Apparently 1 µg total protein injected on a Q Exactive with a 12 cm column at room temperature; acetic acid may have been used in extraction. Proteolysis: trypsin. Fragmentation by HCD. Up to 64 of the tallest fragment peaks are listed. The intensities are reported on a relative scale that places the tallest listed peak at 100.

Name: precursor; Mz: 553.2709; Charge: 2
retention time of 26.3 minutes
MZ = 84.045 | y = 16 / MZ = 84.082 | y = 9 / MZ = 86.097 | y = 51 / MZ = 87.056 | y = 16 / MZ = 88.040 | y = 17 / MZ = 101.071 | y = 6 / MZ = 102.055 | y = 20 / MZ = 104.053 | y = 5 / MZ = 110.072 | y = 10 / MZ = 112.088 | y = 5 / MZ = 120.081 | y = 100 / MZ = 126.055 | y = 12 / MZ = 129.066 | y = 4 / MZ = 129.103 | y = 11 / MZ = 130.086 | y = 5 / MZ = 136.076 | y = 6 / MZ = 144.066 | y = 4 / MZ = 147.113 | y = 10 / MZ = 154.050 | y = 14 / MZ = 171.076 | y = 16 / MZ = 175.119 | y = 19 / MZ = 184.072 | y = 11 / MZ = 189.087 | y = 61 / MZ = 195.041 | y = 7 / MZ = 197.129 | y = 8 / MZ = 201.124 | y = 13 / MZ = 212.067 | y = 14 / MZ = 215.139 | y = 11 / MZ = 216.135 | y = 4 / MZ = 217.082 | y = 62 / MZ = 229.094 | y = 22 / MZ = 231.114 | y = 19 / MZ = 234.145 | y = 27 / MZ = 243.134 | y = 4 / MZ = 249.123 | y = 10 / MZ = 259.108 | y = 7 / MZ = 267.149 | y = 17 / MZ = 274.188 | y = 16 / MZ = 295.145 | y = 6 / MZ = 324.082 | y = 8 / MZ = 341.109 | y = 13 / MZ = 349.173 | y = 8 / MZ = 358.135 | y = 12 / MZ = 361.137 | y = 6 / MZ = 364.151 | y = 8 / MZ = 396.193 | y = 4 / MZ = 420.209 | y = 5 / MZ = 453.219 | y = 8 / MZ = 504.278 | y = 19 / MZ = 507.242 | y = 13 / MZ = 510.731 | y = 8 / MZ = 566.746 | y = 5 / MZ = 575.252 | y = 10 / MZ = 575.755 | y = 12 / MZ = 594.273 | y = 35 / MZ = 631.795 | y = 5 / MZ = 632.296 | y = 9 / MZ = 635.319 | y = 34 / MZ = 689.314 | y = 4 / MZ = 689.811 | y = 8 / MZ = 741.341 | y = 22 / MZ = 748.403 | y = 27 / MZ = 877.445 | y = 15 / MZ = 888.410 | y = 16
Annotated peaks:
175.12: y1 +R
274.19: y2 +V
504.28: y4 +TE
635.32: y5 +M
748.40: y6 +L
877.45: y7 +E
229.09: b2 +NN
358.14: b3 +E
212.07: b2-NH3
341.11: b3-NH3
87.06: a1
84.05: imm. E-H2O
86.10: imm. L/I
102.06: imm. E
104.05: imm. M
112.09: imm. R-NH3
Match: NNELMTEVR
Match probability: 0.99
Also possible: none close
Modifications: none | Calculated mass: 1104.5234 Da | Mass error: +3.5 ppm | Matched intensity: 31% | Measured neutral mass: 1104.527 Da | Order taken from the database: T6-E7
Likely interfering peptide: SEFFSSADSK, charge 2, m/z 552.75; its peaks: y1 147.11, b2 217.08, y2 234.15, y3 349.17, b3 364.15, y4 420.21, y5 507.24, y6 594.27, y7 741.34, y8 888.41